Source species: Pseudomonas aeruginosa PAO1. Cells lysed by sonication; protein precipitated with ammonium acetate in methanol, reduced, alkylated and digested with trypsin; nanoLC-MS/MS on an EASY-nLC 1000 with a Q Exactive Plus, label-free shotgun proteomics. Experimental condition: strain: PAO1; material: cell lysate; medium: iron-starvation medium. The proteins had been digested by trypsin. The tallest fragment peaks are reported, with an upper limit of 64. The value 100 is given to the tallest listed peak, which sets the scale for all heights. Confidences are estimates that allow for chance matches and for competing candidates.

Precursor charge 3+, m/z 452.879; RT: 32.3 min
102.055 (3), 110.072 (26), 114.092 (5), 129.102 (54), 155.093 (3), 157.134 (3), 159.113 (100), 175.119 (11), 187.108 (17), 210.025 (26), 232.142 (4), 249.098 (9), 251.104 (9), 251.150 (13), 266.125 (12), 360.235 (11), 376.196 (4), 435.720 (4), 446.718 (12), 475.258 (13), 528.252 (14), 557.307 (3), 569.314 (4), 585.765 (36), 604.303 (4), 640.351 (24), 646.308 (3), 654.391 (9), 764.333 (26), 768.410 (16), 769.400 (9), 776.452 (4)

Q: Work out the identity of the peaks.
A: {"y3": 360.235, "y4": 475.258, "y5": 604.303, "y6": 764.333, "y7(2+)": 446.718, "y8(2+)": 528.252, "y9(2+)": 585.765, "b2": 187.108, "y1-H2O": 129.102, "a2": 159.113, "E immonium": 102.055}

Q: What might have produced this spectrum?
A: SVDYKC[Carbamidomethyl]EN[Deamidated]GRK, probability 98%

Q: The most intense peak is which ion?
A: m/z 159.113, ion a2, the first 2 residues (SV), charge 1+, minus CO.

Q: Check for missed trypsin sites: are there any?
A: Missed cleavage count: 2; located after K5 and R10.

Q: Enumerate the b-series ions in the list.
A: b2.

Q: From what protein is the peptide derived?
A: Membrane-bound lysozyme inhibitor of C-type lysozyme (mliC, Q9I574), residues 46 to 56.